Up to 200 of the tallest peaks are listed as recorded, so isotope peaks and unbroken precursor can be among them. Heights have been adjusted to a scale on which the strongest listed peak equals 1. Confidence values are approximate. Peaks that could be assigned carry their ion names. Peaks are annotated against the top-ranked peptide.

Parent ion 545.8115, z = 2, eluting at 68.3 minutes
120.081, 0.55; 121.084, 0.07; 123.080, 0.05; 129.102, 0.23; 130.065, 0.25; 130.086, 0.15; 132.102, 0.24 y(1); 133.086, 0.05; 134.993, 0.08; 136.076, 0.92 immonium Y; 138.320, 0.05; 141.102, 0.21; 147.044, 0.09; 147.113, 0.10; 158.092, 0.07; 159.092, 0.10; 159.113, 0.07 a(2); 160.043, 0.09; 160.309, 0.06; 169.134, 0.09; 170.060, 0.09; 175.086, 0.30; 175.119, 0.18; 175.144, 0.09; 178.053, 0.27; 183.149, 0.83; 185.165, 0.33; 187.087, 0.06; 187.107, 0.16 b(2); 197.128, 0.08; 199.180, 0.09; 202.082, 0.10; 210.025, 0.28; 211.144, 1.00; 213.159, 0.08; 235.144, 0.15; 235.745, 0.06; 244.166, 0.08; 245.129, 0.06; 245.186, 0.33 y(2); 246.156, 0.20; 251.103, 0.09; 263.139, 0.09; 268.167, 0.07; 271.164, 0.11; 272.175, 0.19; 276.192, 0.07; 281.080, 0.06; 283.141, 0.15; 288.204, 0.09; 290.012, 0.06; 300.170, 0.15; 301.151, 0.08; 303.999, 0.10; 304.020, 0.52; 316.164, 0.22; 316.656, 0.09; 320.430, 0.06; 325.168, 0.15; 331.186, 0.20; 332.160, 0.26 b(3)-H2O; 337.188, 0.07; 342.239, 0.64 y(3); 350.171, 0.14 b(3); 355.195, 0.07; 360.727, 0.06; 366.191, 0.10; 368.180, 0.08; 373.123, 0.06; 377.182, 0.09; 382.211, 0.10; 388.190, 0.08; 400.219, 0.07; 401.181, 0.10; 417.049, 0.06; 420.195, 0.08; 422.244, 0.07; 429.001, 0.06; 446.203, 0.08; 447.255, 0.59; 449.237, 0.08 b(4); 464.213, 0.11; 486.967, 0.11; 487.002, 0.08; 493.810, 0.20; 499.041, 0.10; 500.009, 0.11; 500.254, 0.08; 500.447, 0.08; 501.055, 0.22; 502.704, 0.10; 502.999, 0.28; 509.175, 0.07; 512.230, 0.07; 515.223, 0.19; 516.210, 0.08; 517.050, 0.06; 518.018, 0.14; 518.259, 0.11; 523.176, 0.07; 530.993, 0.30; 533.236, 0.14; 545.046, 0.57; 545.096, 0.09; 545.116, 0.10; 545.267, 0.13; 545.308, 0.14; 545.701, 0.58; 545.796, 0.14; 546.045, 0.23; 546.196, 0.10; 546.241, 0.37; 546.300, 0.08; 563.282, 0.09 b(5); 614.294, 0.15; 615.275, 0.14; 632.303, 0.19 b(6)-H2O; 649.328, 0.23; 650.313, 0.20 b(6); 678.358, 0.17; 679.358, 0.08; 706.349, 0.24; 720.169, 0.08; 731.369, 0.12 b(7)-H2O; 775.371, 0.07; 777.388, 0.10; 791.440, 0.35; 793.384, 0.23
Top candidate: VSYVNSVPLL
Certainty: high, 99%
Formula: C51H83N11O15
Error: +1.3 ppm
Share of listed intensity explained: 16%
Bond coverage: 8 of 9
Protein match: Oocyte-secreted protein 4A (OOSP4A, A0A2R8YFL7)
Residues: 157-166
Protein's organism: Homo sapiens
Neutral mass: 1089.608 Da
Termini: one end was not made by the enzyme
Order taken from the database: V1-S2

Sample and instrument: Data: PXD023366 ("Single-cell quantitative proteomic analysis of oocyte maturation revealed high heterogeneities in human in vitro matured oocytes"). The biological material was derived from Homo sapiens. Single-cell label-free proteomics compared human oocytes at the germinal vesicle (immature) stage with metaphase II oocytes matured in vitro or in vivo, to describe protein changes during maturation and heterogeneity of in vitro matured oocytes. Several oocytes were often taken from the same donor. Protein cleavage by trypsin. Fragmentation by HCD; spectra measured on Q Exactive HF.